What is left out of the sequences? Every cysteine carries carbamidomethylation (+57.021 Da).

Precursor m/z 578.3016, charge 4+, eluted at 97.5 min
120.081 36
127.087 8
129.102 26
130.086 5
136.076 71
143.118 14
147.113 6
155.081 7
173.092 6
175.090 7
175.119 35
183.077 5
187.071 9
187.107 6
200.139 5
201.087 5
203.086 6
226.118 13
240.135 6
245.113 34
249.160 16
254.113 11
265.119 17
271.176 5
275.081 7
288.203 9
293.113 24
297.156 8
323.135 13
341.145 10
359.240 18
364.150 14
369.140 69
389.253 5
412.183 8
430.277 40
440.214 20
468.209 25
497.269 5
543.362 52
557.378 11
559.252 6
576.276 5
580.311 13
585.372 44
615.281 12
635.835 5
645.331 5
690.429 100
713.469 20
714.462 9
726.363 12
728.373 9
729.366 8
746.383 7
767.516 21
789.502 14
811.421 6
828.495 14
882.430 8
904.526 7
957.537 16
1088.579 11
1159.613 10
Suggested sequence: QKGDFIGIYEAMEDKPVTIR [99%]
Modifications: none | Formula: C103H164N26O32S | Theoretical neutral mass: 2309.1726 Da | Precursor error: +2.0 ppm | Intensity explained: 35% | Cleavages seen: 13 of 19 | Residues whose order the peaks leave open: Q1-F5, Y9-E10, P16-V17
Marked peaks:
120.081 36 b(2)-H2O++
127.087 8 n/a
129.102 26 n/a
130.086 5 n/a
136.076 71 immonium Y
143.118 14 n/a
147.113 6 n/a
155.081 7 n/a
173.092 6 n/a
175.090 7 n/a
175.119 35 y(1)
183.077 5 n/a
187.071 9 n/a
187.107 6 n/a
200.139 5 n/a
201.087 5 n/a
203.086 6 n/a
226.118 13 n/a
240.135 6 b(2)-NH3
245.113 34 n/a
249.160 16 n/a
254.113 11 n/a
265.119 17 n/a
271.176 5 y(2)-NH3
275.081 7 n/a
288.203 9 y(2)
293.113 24 n/a
297.156 8 b(3)-NH3
323.135 13 n/a
341.145 10 n/a
359.240 18 n/a
364.150 14 internal YEA
369.140 69 n/a
389.253 5 y(3)
412.183 8 b(4)-NH3
430.277 40 n/a
440.214 20 n/a
468.209 25 n/a
497.269 5 n/a
543.362 52 n/a
557.378 11 n/a
559.252 6 b(5)-NH3
576.276 5 b(5)
580.311 13 y(10)++
585.372 44 y(5)
615.281 12 n/a
635.835 5 n/a
645.331 5 n/a
690.429 100 n/a
713.469 20 y(6)
714.462 9 n/a
726.363 12 y(12)++
728.373 9 b(7)-H2O
729.366 8 n/a
746.383 7 b(7)
767.516 21 n/a
789.502 14 n/a
811.421 6 y(14)++
828.495 14 y(7)
882.430 8 n/a
904.526 7 n/a
957.537 16 y(8)
1088.579 11 y(9)
1159.613 10 y(10)

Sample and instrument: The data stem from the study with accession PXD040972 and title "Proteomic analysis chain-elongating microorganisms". Sample details: organism: Clostridium kluyveri-dominated enrichment culture; material: cell pellet; medium: mineral medium. Digested with trypsin. The peptide ions were fragmented by HCD; the mass spectrometer was Q Exactive.